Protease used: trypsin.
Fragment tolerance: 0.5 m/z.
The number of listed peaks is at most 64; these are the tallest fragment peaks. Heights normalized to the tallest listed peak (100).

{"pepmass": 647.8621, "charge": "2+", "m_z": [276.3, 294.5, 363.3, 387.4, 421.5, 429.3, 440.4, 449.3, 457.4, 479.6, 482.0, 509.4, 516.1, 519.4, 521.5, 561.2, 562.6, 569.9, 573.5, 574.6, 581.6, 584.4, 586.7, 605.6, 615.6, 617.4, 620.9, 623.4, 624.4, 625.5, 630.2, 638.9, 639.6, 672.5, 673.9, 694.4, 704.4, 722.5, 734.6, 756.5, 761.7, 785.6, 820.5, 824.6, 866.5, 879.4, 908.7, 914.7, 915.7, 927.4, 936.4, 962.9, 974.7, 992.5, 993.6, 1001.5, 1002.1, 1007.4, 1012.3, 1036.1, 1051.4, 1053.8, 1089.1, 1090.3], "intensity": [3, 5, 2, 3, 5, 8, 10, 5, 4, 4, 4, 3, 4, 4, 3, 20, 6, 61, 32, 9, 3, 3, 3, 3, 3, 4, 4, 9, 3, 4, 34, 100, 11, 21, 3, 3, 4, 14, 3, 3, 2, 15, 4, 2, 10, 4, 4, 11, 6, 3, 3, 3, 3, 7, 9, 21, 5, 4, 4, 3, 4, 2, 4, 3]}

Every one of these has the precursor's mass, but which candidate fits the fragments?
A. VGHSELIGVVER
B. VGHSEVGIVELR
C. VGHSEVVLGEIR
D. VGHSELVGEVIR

VGHSELVGEVIR, choice D.

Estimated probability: 0.99
Fragment ions:
m/z 387.4: y3 +VIR
m/z 573.5: y5 +GE
m/z 672.5: y6 +V
m/z 785.6: y7 +L
m/z 914.7: y8 +E
m/z 569.9: y10^2+ +HS
m/z 623.4: b6
m/z 722.5: b7 +V
m/z 908.7: b9 +GE
m/z 276.3: b3-H2O
m/z 363.3: b4-H2O
m/z 561.2: b11^2+ or y10-H2O^2+
m/z 638.9: precursor-H2O^2+
m/z 574.6: y5 isotope
m/z 624.4: b6 isotope
m/z 915.7: y8 isotope